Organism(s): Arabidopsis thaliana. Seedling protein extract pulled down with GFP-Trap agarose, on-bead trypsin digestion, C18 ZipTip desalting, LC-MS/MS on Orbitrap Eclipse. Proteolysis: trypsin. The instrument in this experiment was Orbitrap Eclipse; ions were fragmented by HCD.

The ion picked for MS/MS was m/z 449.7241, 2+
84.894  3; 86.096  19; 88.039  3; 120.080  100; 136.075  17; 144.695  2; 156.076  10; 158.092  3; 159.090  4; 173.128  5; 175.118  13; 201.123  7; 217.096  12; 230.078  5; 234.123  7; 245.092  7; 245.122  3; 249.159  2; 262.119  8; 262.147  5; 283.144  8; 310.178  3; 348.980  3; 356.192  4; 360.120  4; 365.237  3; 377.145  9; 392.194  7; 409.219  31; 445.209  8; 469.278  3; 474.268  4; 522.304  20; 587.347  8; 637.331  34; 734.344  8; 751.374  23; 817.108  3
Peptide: FNDIFSR
Estimated confidence: near certain, 99%
Mods: none
Chemical formula: C41H59N11O12
Calculated mass: 897.4345 Da
Mass error: -0.9 ppm
Explained intensity: 74%
Cleavages seen: 6 of 6
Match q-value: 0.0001
Observed mass: 897.434 Da
Order not fixed by the main ion series: none
Fragment ions: 86.096: imm(L/I) | 88.039: imm(D) | 120.080: imm(F) | 158.092: y1-NH3 | 175.118: y1 | 230.078: int. ND | 234.123: a2 | 245.092: b2-NH3 | 245.122: y2-NH3 | 262.119: b2 | 262.147: y2 | 360.120: b3-NH3 | 377.145: b3 | 392.194: y3-NH3 | 409.219: y3 | 522.304: y4 | 637.331: y5 | 734.344: y6-NH3 | 751.374: y6